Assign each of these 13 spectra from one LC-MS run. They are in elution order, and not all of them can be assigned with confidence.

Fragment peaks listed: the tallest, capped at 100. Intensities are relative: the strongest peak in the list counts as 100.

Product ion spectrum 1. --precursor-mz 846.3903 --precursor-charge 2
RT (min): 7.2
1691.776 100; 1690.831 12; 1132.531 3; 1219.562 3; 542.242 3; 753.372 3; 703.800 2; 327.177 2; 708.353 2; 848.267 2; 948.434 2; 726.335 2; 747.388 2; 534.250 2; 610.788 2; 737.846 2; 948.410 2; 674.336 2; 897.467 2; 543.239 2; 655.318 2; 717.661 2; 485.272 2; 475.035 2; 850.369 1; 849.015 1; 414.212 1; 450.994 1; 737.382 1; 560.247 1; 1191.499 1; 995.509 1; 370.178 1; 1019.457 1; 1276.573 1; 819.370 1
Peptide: [Carbamidomethyl]-AC[Carbamidomethyl]ALSIAESC[Carbamidomethyl]RPGDK - 35%
Peak annotations:
1691.776,precursor+
1132.531,y10+
1219.562,y11+
542.242,b5-H2O+
948.410,y8+
655.318,b6-H2O+
560.247,b5+
1019.457,y9+
1276.573,b11+
819.370,y7+

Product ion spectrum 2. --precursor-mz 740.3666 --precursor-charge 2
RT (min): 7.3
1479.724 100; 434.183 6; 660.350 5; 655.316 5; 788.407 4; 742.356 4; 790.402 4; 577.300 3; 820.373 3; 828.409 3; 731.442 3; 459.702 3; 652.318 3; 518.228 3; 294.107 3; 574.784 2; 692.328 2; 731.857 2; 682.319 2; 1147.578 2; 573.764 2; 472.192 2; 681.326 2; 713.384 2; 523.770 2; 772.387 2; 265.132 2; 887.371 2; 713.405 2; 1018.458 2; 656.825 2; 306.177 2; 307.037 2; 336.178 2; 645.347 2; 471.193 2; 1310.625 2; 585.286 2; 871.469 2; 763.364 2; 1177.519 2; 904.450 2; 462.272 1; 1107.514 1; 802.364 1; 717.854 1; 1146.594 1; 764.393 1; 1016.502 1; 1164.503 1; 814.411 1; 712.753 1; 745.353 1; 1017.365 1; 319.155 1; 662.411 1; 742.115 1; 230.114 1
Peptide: [Carbamidomethyl]-LYKDDQLLDDGK - 85%
PTMs: carbamidomethylation on the N-terminus; Calculated monoisotopic mass: 1478.7253 Da; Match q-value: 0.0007; Species: Mus musculus
Peak annotations:
1479.724,precursor+
434.183,y4+
660.350,y6+
655.316,y11++
788.407,y7+
577.300,b4+
820.373,b6+
692.328,b5+
731.857,precursor-NH3++
523.770,b8++
1018.458,y9+
306.177,a2+
462.272,b3+
802.364,b6-H2O+
319.155,y3+

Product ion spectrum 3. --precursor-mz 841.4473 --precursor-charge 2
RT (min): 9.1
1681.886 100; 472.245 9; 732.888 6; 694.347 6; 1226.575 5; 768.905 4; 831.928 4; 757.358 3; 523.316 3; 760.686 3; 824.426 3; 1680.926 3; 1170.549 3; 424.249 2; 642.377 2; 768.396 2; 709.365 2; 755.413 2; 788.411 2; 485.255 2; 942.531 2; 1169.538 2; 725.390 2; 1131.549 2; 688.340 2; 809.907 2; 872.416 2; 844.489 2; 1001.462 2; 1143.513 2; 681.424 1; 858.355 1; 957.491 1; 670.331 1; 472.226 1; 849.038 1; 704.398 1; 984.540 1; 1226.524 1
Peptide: KTLLGPAYGSPIEHAQ - 90%
PTMs: none; Calculated monoisotopic mass: 1680.8835 Da; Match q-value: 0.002; Species: Mus musculus
Peak annotations:
1681.886,precursor+
732.888,b14++
694.347,y6+
1226.575,y12+
1170.549,y11+ iso1
768.396,y15-H2O++
1169.538,y11+
844.489,b8+
1001.462,y9+
681.424,b7+
670.331,y13++

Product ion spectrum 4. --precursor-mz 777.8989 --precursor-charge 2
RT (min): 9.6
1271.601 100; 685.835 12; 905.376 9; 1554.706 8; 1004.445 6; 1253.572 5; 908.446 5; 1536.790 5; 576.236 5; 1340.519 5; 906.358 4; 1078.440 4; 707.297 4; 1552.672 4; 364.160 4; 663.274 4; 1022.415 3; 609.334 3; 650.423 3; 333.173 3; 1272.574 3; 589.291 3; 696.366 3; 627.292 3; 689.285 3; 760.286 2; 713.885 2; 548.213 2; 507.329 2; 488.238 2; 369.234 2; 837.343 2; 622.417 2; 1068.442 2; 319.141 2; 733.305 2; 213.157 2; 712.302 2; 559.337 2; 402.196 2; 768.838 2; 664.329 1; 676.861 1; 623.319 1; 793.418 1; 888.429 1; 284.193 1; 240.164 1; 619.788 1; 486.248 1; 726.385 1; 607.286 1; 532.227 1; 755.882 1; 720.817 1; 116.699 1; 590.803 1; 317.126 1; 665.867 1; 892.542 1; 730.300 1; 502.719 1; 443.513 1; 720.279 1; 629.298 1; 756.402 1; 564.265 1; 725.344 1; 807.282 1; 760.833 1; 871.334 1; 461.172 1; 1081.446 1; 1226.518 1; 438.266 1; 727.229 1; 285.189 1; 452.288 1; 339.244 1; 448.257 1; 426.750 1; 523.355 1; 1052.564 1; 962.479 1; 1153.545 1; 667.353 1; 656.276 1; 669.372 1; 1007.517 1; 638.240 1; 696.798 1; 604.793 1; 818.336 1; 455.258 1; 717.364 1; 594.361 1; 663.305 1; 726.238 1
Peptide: AIVPGIVQNSPD[Carbamidomethyl]C[Carbamidomethyl]K - 55%; else AIVPGIVQNSPDC[Carbamidomethyl]K[Carbamidomethyl] - 10%
Too few site-determining ions to place the modification firmly.
Peak annotations for the leading candidate:
1271.601,y11+
685.835,y12++
905.376,y7+
1004.445,y8+
1253.572,y11-H2O+
576.236,y4+
663.274,y5+
609.334,int. PGIVQN
650.423,b7+
627.292,y11-H2O++
760.286,y6-NH3+
213.157,int. IV
284.193,b3+
892.542,b9+
502.719,y8++
461.172,y3-H2O+
438.266,b5+
455.258,int. IVQN

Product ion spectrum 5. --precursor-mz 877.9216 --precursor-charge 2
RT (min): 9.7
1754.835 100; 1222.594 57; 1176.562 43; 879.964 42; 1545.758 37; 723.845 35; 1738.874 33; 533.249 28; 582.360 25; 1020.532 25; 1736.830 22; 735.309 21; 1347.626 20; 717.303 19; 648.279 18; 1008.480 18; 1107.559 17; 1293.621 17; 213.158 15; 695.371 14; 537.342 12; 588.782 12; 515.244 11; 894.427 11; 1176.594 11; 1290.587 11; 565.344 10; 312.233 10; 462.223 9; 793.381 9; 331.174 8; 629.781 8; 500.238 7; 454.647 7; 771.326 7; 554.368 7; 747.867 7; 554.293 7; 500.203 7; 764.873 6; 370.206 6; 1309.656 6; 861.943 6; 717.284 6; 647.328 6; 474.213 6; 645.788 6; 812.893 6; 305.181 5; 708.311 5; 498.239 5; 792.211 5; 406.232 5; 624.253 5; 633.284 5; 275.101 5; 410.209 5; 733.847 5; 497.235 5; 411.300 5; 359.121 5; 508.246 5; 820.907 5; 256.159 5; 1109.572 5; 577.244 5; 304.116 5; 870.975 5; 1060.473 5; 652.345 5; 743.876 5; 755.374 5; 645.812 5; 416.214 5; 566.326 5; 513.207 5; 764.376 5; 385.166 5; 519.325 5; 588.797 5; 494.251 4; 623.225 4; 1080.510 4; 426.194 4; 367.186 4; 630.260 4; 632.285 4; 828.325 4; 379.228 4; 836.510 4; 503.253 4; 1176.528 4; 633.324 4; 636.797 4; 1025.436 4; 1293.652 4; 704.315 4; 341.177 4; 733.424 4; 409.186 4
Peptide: no peptide assigned

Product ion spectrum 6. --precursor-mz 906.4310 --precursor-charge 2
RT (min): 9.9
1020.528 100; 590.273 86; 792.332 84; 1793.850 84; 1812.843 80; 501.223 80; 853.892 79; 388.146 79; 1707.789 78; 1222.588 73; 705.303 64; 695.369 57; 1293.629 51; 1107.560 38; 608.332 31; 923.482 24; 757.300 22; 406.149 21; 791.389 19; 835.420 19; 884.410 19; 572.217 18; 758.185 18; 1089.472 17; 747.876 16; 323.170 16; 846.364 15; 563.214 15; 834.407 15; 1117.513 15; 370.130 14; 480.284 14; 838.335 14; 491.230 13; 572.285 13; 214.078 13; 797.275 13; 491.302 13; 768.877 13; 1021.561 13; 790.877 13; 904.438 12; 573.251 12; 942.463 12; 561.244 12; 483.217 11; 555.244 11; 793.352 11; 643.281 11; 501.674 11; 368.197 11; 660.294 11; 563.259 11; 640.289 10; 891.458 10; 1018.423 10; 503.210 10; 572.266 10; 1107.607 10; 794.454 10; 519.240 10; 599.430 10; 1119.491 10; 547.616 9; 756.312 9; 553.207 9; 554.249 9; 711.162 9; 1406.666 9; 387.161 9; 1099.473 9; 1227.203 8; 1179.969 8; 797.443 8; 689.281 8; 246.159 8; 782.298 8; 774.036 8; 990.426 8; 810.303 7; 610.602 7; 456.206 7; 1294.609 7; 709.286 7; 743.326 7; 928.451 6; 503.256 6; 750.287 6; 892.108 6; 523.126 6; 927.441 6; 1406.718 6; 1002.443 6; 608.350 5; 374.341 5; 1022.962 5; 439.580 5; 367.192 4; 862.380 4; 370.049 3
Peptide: no reliable match

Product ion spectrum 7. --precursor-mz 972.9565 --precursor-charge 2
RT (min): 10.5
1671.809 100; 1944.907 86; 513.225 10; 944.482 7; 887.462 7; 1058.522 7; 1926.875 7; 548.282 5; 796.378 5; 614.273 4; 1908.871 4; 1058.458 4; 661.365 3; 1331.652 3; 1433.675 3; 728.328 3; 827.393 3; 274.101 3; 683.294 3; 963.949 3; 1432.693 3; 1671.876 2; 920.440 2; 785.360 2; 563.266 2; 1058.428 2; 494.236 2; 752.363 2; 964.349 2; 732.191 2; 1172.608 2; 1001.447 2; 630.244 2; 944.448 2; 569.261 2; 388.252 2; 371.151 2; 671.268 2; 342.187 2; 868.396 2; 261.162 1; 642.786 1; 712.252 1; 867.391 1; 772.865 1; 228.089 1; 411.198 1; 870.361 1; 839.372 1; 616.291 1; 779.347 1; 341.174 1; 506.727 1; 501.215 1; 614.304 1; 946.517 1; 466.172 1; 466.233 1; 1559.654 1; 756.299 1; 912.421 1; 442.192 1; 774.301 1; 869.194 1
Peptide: [Carbamidomethyl]-SEPAATC[Carbamidomethyl]INGPEIC[Carbamidomethyl]LQK - 70%
Peak annotations:
1671.809,y15+
1944.907,precursor+
513.225,b5+
944.482,y8+
887.462,y7+
1058.522,y9+
548.282,y4+
614.273,b6+
1058.458,b10+
661.365,y5+
1331.652,y11+
827.393,y15-H2O++
274.101,b2+
963.949,precursor-H2O++
1432.693,y12+
752.363,y13++
388.252,y3+
371.151,b3+
756.299,b7-H2O+
442.192,b4+
774.301,b7+

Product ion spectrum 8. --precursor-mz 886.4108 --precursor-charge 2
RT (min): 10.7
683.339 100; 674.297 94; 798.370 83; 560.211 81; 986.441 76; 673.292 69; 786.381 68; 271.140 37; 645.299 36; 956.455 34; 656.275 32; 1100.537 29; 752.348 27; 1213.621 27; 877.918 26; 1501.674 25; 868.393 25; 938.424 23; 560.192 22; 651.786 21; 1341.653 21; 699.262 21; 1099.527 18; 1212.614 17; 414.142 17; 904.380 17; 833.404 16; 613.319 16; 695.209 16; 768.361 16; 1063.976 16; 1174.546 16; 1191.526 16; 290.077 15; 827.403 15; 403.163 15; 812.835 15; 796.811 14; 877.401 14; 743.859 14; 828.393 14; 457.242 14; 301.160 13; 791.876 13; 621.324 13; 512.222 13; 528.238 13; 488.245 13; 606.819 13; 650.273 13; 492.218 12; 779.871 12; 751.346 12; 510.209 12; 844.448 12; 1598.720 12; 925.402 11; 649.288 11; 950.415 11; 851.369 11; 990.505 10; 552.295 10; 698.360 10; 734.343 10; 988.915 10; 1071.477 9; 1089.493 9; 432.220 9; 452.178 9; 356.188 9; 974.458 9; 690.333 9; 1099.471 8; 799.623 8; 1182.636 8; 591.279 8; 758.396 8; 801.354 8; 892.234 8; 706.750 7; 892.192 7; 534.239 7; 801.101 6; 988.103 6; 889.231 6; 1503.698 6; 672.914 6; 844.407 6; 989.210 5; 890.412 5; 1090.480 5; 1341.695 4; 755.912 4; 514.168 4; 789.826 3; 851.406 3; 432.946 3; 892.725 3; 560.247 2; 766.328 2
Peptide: [Carbamidomethyl]-NVC[Carbamidomethyl]EILTSDPEGGPAR - 35%
Peak annotations:
683.339,y7+
798.370,y8+
560.211,b4+
986.441,y10+
673.292,b5+
786.381,b6+
271.140,b2+
645.299,a5+
956.455,b8-H2O+
656.275,b5-NH3+
1501.674,y14+
1341.653,y13+
1099.527,y11+
1212.614,y12+
414.142,b3-NH3+
768.361,b6-H2O+
290.077,int. C[Carbamidomethyl]E
403.163,int. C[Carbamidomethyl]EI
877.401,precursor-H2O++
457.242,y5+
791.876,y15-H2O++
606.819,y12++
751.346,y14++
1071.477,b9-H2O+
1089.493,b9+
974.458,b8+

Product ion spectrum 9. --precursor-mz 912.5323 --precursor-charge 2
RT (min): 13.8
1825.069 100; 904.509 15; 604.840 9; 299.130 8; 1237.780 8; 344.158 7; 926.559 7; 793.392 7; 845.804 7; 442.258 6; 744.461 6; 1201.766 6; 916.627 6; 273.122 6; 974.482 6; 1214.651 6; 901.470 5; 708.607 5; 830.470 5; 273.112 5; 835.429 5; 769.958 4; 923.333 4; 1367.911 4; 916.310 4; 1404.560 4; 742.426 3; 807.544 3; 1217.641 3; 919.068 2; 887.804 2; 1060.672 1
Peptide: [Carbamidomethyl]-SQADKPVLAIQVLGTVK - 40%
Peak annotations:
604.840,b11++
1237.780,y12+
344.158,b3+
744.461,y7+
273.122,b2+
830.470,b16-H2O++

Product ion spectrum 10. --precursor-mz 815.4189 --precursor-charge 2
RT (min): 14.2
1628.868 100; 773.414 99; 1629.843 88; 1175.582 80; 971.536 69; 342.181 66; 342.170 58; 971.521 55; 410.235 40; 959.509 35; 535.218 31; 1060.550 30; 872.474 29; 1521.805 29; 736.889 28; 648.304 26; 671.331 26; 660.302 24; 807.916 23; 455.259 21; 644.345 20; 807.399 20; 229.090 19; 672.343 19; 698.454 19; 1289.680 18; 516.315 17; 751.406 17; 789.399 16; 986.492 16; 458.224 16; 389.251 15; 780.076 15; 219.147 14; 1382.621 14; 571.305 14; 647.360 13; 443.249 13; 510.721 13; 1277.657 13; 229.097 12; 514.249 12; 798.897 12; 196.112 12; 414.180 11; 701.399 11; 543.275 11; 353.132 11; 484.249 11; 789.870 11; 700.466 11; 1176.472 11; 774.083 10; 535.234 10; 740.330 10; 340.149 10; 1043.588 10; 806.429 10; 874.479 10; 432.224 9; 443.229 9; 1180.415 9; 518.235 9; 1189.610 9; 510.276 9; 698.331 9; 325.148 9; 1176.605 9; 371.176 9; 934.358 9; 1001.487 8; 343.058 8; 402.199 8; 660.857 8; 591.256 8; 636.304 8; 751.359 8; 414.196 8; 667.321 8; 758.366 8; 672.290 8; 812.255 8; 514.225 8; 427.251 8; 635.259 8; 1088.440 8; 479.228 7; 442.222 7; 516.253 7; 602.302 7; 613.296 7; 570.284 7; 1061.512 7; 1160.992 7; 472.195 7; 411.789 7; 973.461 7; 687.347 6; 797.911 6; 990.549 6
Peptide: [Carbamidomethyl]-GNLLDTSVEQDLIR - 75%
Peak annotations:
773.414,y6+
1629.843,precursor+
1175.582,y10+
342.181,b3+
959.509,y8+
1060.550,y9+
872.474,y7+
671.331,b6+
455.259,b4+
229.090,b2+
516.315,y4+
986.492,b9+
443.249,int. LLDT
806.429,precursor-H2O++
325.148,b3-NH3+
758.366,b7+
570.284,b5+

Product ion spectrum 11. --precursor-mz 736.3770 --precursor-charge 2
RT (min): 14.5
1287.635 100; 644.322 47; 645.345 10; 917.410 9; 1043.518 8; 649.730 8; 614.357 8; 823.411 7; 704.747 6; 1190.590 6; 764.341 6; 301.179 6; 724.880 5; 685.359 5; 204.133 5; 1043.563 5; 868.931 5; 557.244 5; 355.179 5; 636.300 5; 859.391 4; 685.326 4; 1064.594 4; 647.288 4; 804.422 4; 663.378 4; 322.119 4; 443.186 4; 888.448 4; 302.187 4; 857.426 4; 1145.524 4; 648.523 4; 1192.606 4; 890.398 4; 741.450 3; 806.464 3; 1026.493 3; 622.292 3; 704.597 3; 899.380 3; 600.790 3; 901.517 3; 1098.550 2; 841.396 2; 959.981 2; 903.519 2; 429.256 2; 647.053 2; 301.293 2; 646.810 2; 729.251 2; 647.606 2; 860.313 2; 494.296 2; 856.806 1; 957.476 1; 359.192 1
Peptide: ALPFWNEE[Carbamidomethyl]IAPK - 35%
Peak annotations:
1287.635,y10+
644.322,y10++
1043.518,y8+
614.357,y5+
1190.590,y9+
857.426,y7+
1026.493,y8-NH3+
841.396,b7-NH3+
429.256,b4+

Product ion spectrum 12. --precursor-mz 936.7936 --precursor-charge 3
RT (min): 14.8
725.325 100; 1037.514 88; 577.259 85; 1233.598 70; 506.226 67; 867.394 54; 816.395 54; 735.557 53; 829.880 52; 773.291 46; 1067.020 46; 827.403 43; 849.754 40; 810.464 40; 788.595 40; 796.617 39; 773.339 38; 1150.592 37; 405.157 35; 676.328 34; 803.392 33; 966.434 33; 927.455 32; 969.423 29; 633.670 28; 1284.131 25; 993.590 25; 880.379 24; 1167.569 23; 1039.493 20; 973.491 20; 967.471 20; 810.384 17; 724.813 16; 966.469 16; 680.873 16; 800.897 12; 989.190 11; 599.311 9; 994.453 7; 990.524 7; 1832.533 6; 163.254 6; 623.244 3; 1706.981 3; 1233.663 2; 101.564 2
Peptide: [Carbamidomethyl]-DAVYAVSC[Carbamidomethyl]HPYQPLIAVGSVC[Carbamidomethyl]GM[Oxidation]IK - 35%
Peak annotations:
1037.514,y10+
577.259,b5+
1233.598,y22++
506.226,b4+
867.394,y8+
829.880,b14++
1067.020,y19++
773.339,b13++
1150.592,y11+
676.328,b6+
967.471,y9+ iso1
810.384,y7+
724.813,b12++
966.469,y9+
680.873,y13++

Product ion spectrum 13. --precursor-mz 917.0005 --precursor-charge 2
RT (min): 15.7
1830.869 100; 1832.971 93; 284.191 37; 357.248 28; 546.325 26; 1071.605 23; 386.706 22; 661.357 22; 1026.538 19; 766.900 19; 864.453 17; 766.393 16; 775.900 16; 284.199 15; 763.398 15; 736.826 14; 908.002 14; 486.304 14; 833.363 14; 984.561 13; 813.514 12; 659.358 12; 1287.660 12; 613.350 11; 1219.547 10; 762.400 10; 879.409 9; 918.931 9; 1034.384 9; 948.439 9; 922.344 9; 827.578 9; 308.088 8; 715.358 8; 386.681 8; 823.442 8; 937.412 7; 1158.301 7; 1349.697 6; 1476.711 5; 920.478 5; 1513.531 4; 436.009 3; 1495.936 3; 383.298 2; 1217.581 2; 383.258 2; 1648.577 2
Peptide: [Carbamidomethyl]-LLVYDTSDGTLLQPLK - 40%
Peak annotations:
357.248,y3+
546.325,b4+
1071.605,y10+
661.357,b5+
766.900,y14-NH3++
766.393,y14-H2O++
284.199,b2+
908.002,precursor-H2O++
984.561,y9+
1287.660,y12+
762.400,b6+
823.442,y15-NH3++
1217.581,b11-H2O+
383.258,b3+

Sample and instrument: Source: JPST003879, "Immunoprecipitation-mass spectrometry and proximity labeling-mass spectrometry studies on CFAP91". The sample was taken from Mus musculus. The study asks which proteins interact with or lie close to the radial spoke 3 protein CFAP91 in mouse testis and sperm. Testis lysates from wild-type mice and from Cfap91 knockout mice rescued with a CFAP91-BioID2-3xFLAG transgene were immunoprecipitated with anti-FLAG. Sperm from the same genotypes were biotin-labelled and streptavidin pull-downs were analysed by LC-MS/MS. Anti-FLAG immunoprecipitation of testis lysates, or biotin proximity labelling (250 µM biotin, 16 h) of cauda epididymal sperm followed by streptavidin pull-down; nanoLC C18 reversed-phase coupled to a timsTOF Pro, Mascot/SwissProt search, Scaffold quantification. Sample details: method: nanoLC-MS/MS, timsTOF Pro. Proteolytic enzyme: trypsin.